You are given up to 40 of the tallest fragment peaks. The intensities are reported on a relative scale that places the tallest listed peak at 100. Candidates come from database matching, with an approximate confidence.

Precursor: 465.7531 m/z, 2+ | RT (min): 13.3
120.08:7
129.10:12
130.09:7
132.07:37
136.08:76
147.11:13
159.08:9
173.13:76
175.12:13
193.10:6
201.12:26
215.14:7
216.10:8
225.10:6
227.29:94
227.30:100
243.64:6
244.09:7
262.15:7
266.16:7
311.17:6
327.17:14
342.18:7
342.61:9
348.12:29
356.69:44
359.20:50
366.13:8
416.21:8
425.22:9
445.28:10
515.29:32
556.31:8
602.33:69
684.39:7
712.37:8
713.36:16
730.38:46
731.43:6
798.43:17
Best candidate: QSISGVPSR
Confidence in the match: confident, 99%
Not ruled out: none
Mods: none
Calculated mass: 929.4930 Da
Precursor mass error: -1.5 ppm
Intensity explained: 22%
Backbone bonds with an ion: 6 of 8
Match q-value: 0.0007
Precursor neutral mass: 929.492 Da
Residues the ladder does not order: Q1-S2, G5-V6
Annotation:
120.08:7 "unassigned"
129.10:12 "unassigned"
130.09:7 "unassigned"
132.07:37 "unassigned"
136.08:76 "unassigned"
147.11:13 "unassigned"
159.08:9 "unassigned"
173.13:76 "unassigned"
175.12:13 "y1"
193.10:6 "unassigned"
201.12:26 "unassigned"
215.14:7 "unassigned"
216.10:8 "b2"
225.10:6 "unassigned"
227.29:94 "unassigned"
227.30:100 "unassigned"
243.64:6 "unassigned"
244.09:7 "unassigned"
262.15:7 "y2"
266.16:7 "unassigned"
311.17:6 "b3-H2O"
327.17:14 "unassigned"
342.18:7 "y3-NH3"
342.61:9 "unassigned"
348.12:29 "unassigned"
356.69:44 "unassigned"
359.20:50 "y3"
366.13:8 "unassigned"
416.21:8 "b4"
425.22:9 "unassigned"
445.28:10 "unassigned"
515.29:32 "y5"
556.31:8 "unassigned"
602.33:69 "y6"
684.39:7 "unassigned"
712.37:8 "unassigned"
713.36:16 "unassigned"
730.38:46 "unassigned"
731.43:6 "unassigned"
798.43:17 "unassigned"

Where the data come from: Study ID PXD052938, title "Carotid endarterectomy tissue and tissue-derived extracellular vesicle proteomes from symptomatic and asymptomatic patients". The sample analysed here came from Homo sapiens. Cleavage enzyme: trypsin. The instrument in this experiment was Orbitrap Exploris 480; ions were fragmented by HCD.